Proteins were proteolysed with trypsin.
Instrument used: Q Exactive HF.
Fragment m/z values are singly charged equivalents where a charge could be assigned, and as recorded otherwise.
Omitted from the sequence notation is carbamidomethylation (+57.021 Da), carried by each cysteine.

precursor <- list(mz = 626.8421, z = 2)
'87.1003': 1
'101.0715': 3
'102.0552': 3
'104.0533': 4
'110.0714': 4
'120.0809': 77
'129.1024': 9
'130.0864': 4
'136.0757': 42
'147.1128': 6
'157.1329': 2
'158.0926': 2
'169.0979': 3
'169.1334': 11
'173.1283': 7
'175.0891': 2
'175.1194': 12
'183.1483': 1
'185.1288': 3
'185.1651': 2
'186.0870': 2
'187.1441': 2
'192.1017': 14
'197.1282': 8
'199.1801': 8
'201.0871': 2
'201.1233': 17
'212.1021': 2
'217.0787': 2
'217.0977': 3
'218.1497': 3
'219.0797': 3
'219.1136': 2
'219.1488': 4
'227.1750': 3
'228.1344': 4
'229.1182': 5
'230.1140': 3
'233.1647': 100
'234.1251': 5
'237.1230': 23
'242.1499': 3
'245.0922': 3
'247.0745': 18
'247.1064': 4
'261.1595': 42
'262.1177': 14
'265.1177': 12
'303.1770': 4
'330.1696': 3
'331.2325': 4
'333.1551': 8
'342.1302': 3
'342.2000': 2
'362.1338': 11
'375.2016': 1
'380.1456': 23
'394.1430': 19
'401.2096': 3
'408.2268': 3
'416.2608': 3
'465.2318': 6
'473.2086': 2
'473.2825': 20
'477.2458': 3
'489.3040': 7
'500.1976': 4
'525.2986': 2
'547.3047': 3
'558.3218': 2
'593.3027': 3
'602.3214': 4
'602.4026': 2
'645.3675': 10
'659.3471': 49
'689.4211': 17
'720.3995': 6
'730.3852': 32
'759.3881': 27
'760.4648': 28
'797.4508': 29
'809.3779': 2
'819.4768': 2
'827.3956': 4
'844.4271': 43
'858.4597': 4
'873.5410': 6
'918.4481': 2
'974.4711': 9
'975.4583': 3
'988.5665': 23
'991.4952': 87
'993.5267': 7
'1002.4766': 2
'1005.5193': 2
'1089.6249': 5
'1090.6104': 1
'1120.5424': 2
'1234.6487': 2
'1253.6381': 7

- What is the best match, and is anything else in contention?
  YTDIASLGTLAK - 0.99

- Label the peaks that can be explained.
  y1-H2O = 129.1024, y1-NH3 = 130.0864, Y immonium = 136.0757, y1 = 147.1128, y2-NH3 = 201.1233, y2 = 218.1497, a2 = 237.1230, b2-H2O = 247.1064, b2 = 265.1177, y3 = 331.2325, b3-H2O = 362.1338, b3 = 380.1456, y5 = 489.3040, y7 = 689.4211, y8 = 760.4648, y9 = 873.5410, y10 = 988.5665, y11 = 1089.6249

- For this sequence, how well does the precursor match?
  Referenced to the computed m/z of 626.8428, the error is -1.1 ppm.